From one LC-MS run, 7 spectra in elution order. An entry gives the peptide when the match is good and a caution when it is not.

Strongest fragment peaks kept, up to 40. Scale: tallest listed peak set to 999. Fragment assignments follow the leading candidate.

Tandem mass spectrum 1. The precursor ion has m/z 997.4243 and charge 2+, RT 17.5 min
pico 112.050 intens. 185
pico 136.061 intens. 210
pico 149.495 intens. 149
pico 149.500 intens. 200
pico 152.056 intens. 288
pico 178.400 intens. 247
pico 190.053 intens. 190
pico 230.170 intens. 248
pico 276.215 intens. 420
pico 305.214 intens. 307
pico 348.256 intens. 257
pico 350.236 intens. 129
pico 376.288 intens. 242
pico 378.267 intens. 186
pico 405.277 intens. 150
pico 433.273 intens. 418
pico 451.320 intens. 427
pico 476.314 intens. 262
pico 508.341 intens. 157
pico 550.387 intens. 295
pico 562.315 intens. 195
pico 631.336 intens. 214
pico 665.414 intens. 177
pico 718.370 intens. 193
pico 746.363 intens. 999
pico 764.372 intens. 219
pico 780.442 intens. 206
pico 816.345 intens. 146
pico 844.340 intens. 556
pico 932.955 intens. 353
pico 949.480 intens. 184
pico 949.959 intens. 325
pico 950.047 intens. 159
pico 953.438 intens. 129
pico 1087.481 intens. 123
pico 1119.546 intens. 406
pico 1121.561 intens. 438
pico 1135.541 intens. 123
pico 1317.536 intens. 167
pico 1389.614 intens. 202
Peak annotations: 451.320 = y1+ | 305.214 = whole tag | 190.053 = b1+ | 508.341 = y2+
Leading candidate: [Acetyl]-M[Oxidation]ESQEPTESS[Phospho]QNGK[TMTpro]
Confidence: very low
Other candidates: [Acetyl]-M[Oxidation]ESQEPTES[Phospho]SQNGK[TMTpro] (very low)

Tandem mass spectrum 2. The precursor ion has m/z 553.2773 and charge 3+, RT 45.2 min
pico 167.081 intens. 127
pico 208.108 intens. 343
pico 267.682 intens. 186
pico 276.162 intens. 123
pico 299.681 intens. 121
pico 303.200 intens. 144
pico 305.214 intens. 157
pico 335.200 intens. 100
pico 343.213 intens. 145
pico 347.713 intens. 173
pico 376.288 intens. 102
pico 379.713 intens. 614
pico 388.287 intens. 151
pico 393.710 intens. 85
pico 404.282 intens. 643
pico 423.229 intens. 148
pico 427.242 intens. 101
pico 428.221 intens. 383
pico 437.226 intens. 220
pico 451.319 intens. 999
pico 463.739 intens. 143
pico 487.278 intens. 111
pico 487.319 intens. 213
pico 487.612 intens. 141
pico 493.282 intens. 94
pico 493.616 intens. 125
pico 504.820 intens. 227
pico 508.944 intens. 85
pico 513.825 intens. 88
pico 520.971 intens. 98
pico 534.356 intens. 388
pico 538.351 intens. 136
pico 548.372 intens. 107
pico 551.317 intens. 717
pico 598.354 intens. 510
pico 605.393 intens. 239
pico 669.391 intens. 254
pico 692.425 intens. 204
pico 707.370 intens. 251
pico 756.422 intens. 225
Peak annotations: 451.319 = y1+ | 551.317 = b2+ | 404.282 = b1+ | 598.354 = y2+ | 534.356 = y2-CH4SO+ | 669.391 = y3+ | 707.370 = b4-H3PO4+ | 605.393 = y3-CH4SO+ | 756.422 = y4+ | 487.319 = b2-CH4SO+ | 692.425 = y4-CH4SO+ | 267.682 = y2-CH4SO++ | 305.214 = whole tag | 303.200 = y3-CH4SO++ | 299.681 = y2++ | 376.288 = a1+ | 427.242 = y5++ | 335.200 = y3++
Leading candidate: [TMTpro]-VM[Oxidation]SS[Phospho]PSAM[Oxidation]K[TMTpro]
Confidence: medium
Other candidates: [TMTpro]-VM[Oxidation]S[Phospho]SPSAM[Oxidation]K[TMTpro] (very low)
Protein match: BRCA1-associated RING domain protein 1 (BARD1, Q99728) | Protein's organism: Homo sapiens

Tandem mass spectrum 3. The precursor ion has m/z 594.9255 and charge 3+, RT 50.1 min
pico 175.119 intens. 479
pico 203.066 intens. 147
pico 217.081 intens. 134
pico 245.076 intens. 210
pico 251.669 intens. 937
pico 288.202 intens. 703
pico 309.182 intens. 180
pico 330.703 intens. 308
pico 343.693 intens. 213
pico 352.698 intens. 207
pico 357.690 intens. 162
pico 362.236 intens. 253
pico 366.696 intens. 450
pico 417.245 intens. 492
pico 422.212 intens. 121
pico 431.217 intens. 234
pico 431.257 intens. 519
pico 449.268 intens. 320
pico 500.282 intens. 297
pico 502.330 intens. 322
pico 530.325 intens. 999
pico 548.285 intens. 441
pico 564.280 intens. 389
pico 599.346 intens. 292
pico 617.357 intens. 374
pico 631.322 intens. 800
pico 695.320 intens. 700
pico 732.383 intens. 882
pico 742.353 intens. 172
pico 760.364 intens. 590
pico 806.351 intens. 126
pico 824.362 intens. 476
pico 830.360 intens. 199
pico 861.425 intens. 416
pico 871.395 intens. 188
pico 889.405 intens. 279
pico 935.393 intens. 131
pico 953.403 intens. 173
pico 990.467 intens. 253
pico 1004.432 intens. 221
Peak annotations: 530.325 = b3-H3PO4+ | 732.383 = b5-H3PO4+ | 631.322 = y5-CH4SO+ | 288.202 = y2+ | 695.320 = y5+ | 760.364 = y6-CH4SO+ | 431.257 = b2-H3PO4+ | 417.245 = y3+ | 175.119 = y1+ | 824.362 = y6+ | 861.425 = b6-H3PO4+ | 564.280 = y4+ | 617.357 = b4-H3PO4+ | 500.282 = y4-CH4SO+ | 889.405 = y7-CH4SO+ | 362.236 = b1+ | 990.467 = b7-H3PO4+ | 1004.432 = y8-CH4SO+ | 245.076 = int. DE | 830.360 = b5+ | 953.403 = y7+ | 203.066 = int. SD | 217.081 = int. DE-CO | 935.393 = y7-H2O+ | 806.351 = y6-H2O+
Leading candidate: [TMTpro]-GS[Phospho]VSDEEMM[Oxidation]ELR
Confidence: medium
Other candidates: [TMTpro]-GSVS[Phospho]DEEMM[Oxidation]ELR (very low); [TMTpro]-GSVS[Phospho]DEEM[Oxidation]MELR (very low)
Protein match: Plastin-2 (LCP1, P13796) | Protein's organism: Homo sapiens

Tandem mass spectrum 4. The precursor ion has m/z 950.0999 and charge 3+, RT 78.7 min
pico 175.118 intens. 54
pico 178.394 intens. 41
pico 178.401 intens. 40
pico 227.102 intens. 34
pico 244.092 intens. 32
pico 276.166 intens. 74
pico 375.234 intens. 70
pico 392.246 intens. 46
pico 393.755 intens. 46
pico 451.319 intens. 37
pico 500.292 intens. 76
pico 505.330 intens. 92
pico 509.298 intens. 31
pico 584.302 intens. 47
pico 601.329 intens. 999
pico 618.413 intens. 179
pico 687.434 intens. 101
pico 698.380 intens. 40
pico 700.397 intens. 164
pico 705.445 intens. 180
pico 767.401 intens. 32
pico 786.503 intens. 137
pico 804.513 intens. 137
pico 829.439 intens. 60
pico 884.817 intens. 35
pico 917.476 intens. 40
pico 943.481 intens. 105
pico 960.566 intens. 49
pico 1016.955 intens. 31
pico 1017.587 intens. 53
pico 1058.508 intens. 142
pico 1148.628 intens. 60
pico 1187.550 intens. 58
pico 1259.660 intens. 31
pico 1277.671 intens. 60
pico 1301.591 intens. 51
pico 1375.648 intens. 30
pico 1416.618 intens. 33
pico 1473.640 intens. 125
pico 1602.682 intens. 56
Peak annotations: 601.329 = y5+ | 705.445 = b4+ | 618.413 = b3+ | 700.397 = y6+ | 1058.508 = y9+ | 804.513 = b5+ | 786.503 = b5-H2O+ | 1473.640 = y13+ | 943.481 = y8+ | 687.434 = b4-H2O+ | 505.330 = b2+ | 276.166 = y2+ | 375.234 = y3+ | 1148.628 = b9-H3PO4+ | 829.439 = y7+ | 1277.671 = b10-H3PO4+ | 1187.550 = y10+ | 1602.682 = y14+ | 175.118 = y1+ | 1017.587 = b8-H3PO4+ | 1301.591 = y11+ | 960.566 = b7-H3PO4+ | 584.302 = y5-NH3+ | 392.246 = b1+ | 227.102 = int. PE | 1416.618 = y12+ | 244.092 = int. NE | 1375.648 = b10+
Leading candidate: [TMTpro]-SLLSVSS[Phospho]GMEGDNEDNEVPEVTR
Confidence: low
Other candidates: [TMTpro]-SLLSVS[Phospho]SGMEGDNEDNEVPEVTR (low)
Protein match: Phosphoinositide 3-kinase adapter protein 1 (PIK3AP1, Q6ZUJ8) | Protein's organism: Homo sapiens

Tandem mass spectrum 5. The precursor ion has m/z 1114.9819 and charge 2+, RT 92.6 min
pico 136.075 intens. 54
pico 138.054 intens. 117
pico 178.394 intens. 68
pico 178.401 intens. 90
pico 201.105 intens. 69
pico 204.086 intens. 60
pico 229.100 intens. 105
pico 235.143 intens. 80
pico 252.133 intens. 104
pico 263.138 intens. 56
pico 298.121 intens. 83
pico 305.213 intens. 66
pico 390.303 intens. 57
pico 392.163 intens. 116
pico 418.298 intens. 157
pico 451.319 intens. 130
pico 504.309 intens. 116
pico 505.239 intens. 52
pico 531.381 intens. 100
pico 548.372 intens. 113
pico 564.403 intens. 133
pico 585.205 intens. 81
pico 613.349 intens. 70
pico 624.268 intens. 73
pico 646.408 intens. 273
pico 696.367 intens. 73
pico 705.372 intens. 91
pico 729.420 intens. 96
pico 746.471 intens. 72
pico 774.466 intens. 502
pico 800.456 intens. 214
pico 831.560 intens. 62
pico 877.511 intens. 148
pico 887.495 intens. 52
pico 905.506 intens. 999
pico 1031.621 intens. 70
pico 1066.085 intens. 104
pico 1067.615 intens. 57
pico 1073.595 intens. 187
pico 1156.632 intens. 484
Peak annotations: 905.506 = b5+ | 774.466 = b4+ | 1156.632 = b8-H3PO4+ | 646.408 = b3+ | 1073.595 = b7+ | 418.298 = b1+ | 877.511 = a5+ | 392.163 = int. PMY | 229.100 = int. MP | 531.381 = b2+ | 235.143 = int. YV-CO | 624.268 = y5+ | 746.471 = a4+ | 201.105 = int. MP-CO | 305.213 = whole tag | 390.303 = a1+ | 263.138 = int. YV | 136.075 = imm Y | 887.495 = b5-H2O+
Leading candidate: [TMTpro]-ILDQMPAT[Phospho]PSS[Phospho]PMYVD
Confidence: fairly high
Other candidates: [TMTpro]-ILDQMPAT[Phospho]PS[Phospho]SPMYVD (very low)
Modifications: a TMTpro tag on the N-terminus, phosphorylation on T8 and phosphorylation on S11 | Molecular formula: C85[13C]7H148N18[15N]2O35P2S2 | Monoisotopic mass: 2227.9508 Da | Intensity explained: 65% | Protein match: Dual specificity mitogen-activated protein kinase kinase 4 (MAP2K4, P45985) | Protein's organism: Homo sapiens

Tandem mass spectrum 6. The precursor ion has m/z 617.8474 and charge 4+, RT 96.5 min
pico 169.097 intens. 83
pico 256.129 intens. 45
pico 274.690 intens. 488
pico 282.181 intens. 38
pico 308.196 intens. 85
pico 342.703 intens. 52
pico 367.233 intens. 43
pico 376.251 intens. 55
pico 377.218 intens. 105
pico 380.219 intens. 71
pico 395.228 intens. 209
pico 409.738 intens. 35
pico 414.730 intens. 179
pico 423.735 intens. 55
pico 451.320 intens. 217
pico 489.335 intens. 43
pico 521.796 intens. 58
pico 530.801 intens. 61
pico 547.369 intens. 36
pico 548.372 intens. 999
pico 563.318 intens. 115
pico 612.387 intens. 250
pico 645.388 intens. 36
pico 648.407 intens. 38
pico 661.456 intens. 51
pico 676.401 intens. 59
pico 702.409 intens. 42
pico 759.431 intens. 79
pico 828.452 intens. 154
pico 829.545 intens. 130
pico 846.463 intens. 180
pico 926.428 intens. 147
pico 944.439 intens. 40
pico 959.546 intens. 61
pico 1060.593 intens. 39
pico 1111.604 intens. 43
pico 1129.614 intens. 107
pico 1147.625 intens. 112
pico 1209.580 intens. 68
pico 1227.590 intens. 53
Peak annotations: 548.372 = y2+ | 274.690 = y2++ | 612.387 = y9++ | 451.320 = y1+ | 395.228 = int. SPPL | 846.463 = b7-H3PO4+ | 926.428 = b7-H2O+ | 829.545 = y5+ | 563.318 = int. PPLSPA | 1147.625 = b10-H3PO4+ | 308.196 = int. PPL | 169.097 = int. PA | 759.431 = b6-H3PO4+ | 959.546 = b8-H3PO4+ | 376.251 = b1+ | 1227.590 = b10-H2O+ | 661.456 = y3+ | 256.129 = int. SPA | 489.335 = b2+ | 702.409 = b5-H3PO4+ | 944.439 = b7+ | 1060.593 = b9-H3PO4+ | 282.181 = int. PAL | 645.388 = b4-H3PO4+
Leading candidate: [TMTpro]-ALS[Phospho]SGGSITSPPLSPALPK[TMTpro]
Confidence: low
Other candidates: [TMTpro]-ALSS[Phospho]GGSITSPPLSPALPK[TMTpro] (low)
Protein match: GRB10-interacting GYF protein 2 (GIGYF2, Q6Y7W6) | Protein's organism: Homo sapiens

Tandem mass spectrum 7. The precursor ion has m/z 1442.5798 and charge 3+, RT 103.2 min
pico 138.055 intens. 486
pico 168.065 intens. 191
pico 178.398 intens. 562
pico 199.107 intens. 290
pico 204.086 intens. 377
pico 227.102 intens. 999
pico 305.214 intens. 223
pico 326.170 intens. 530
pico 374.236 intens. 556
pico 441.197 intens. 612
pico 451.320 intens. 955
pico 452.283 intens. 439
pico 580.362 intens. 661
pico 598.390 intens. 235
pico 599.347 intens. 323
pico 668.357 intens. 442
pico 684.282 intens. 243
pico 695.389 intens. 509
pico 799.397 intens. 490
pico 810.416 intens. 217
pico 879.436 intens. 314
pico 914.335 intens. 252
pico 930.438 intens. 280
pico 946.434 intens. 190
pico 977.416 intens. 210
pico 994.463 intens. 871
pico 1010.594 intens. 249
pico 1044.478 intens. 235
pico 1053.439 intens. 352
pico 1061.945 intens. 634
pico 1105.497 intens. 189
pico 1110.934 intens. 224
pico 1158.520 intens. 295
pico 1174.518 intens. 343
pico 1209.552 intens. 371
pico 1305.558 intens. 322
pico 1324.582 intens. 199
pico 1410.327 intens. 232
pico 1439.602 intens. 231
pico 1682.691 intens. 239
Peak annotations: 227.102 = int. PE | 451.320 = y1+ | 994.463 = y6-H3PO4+ | 580.362 = y2+ | 1061.945 = y17-H3PO4++ | 441.197 = int. PEVD | 326.170 = int. DLP | 695.389 = y3+ | 799.397 = b4+ | 668.357 = b3+ | 452.283 = b1+ | 1209.552 = y8-H3PO4+ | 1305.558 = b8+ | 879.436 = y5-H3PO4+ | 1158.520 = b7+ | 199.107 = int. PE-CO | 930.438 = b5+ | 1682.691 = y13-H3PO4+ | 1044.478 = b6+ | 1439.602 = y10-H3PO4+ | 1110.934 = y17++ | 305.214 = whole tag | 810.416 = y4+ | 977.416 = y5+ | 1324.582 = y9-H3PO4+
Leading candidate: [TMTpro]-FSEMMNNM[Oxidation]GGDEDVDLPEVDGADDDSQDS[Phospho]DDEK[TMTpro]
Confidence: fairly high
Modifications: a TMTpro tag on the N-terminus, oxidation on M8, phosphorylation on S29 and a TMTpro tag on K33 | Molecular formula: C158[13C]14H264N39[15N]4O78PS3 | Monoisotopic mass: 4324.7264 Da | Intensity explained: 69% | Protein match: Prostaglandin E synthase 3 (PTGES3, Q15185) | Protein's organism: Homo sapiens

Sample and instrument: The sample analysed here came from Homo sapiens. The sample: extract: phosphopeptide enrichment (Fe-NTA). Proteolysis was carried out with trypsin. Measured on Orbitrap Fusion Lumos (HCD).